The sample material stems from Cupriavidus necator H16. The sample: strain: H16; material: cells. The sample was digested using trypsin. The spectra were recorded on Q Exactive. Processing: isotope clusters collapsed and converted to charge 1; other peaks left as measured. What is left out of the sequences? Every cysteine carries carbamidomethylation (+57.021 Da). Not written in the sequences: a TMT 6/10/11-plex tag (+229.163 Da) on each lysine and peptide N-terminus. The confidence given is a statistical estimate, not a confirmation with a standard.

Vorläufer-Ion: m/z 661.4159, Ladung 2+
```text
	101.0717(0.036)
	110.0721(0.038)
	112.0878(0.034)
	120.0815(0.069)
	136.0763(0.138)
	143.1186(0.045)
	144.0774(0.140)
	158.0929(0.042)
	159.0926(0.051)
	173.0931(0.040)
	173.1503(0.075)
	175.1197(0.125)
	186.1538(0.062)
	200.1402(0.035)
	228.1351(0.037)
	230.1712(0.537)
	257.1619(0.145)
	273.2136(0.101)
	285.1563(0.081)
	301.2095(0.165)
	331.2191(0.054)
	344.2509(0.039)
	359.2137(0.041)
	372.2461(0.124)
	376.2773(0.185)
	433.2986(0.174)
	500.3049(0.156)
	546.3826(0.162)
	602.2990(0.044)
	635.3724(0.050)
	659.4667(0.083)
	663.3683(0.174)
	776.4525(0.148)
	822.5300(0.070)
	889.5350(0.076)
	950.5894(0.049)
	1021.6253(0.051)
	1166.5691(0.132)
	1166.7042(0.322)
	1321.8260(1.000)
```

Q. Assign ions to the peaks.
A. y_1 +K = 376.2773; y_2 +G = 433.2986; y_3 +I = 546.3826; y_4 +I = 659.4667; y_5 +Y = 822.5300; y_6 +Q = 950.5894; y_7 +A = 1021.6253; b_1 +A = 301.2095; b_2 +A = 372.2461; b_3 +Q = 500.3049; b_4 +Y = 663.3683; b_5 +I = 776.4525; b_6 +I = 889.5350; a_1 = 273.2136; a_2 = 344.2509; a_4 = 635.3724; precursor = 1321.8260; immonium Q = 101.0717; immonium Y = 136.0763; intact tag = 230.1712

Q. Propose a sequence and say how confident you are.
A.
- AAQYIIGK (0.99)

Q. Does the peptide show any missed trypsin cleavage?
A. Missed cleavages: none.

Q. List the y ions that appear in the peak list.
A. y1, y2, y3, y4, y5, y6 and y7.

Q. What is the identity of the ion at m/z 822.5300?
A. The signal at m/z 822.5300 is annotated y_5: the last 5 residues (YIIGK), charge 1+.